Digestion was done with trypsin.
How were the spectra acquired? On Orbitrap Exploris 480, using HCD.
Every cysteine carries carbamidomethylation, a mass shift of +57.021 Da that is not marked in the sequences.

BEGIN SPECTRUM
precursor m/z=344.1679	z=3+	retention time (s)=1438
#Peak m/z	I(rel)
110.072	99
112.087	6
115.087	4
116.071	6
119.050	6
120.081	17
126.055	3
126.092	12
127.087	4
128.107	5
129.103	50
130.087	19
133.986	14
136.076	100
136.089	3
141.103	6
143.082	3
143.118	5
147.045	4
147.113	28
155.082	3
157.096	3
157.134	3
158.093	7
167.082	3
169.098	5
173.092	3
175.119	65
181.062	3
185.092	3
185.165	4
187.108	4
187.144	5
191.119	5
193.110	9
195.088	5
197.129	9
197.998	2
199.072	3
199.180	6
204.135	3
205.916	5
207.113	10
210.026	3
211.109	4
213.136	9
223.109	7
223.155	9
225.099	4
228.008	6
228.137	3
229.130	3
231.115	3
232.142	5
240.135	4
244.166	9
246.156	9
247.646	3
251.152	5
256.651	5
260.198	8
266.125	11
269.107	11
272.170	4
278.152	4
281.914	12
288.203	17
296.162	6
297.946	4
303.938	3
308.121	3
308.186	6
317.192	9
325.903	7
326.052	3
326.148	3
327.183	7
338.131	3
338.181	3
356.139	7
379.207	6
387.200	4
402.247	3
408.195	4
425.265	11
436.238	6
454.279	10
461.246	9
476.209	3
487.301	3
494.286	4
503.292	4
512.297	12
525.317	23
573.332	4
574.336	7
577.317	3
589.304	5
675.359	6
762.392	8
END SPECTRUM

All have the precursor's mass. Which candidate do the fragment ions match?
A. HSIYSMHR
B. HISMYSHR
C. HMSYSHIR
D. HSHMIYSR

Best fit: C

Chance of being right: 0.99
What each peak is: 136.08 Y immonium, 110.07 H immonium, 175.12 y1, 288.20 y2, 512.30 y4, 269.11 b2, 425.27 y3, 223.16 HI-CO internal, 213.14 y3²⁺, 762.39 y6, 158.09 y1-NH3, 356.14 b3, 112.09 R-NH3 immonium, 675.36 y5, 251.15 HI internal, 256.65 y4²⁺, 494.29 y4-H2O, 225.10 SH internal, 136.09 y2-NH3²⁺, 338.13 b3-H2O, 338.18 y5²⁺, 247.65 y4-H2O²⁺